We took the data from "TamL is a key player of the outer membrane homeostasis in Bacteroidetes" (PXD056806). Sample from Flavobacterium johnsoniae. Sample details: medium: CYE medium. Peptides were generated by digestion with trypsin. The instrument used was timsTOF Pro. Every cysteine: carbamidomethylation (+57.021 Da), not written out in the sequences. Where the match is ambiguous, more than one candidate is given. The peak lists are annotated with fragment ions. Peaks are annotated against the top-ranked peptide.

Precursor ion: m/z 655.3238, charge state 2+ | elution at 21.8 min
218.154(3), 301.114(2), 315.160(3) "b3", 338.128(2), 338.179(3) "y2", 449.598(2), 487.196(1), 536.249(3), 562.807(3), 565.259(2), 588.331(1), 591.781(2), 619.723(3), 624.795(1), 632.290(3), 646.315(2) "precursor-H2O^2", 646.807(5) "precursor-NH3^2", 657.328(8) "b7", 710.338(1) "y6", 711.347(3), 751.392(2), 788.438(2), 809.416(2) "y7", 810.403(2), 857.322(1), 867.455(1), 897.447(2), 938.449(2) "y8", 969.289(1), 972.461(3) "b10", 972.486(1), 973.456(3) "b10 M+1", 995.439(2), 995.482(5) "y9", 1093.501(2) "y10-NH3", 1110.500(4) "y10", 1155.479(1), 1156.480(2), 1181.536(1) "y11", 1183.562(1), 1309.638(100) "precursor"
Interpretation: KAN(deam)GEVGSLDYR
Match confidence: confident
Modifications: deamidation on N3 | Calculated mass: 1308.6310 Da | Protein match: Glutathione hydrolase proenzyme (SAMN05444388_11428, A0A1M5UKB5) | Location: 85-96 | Stretches of unproven order: S8-D10, Y11-R12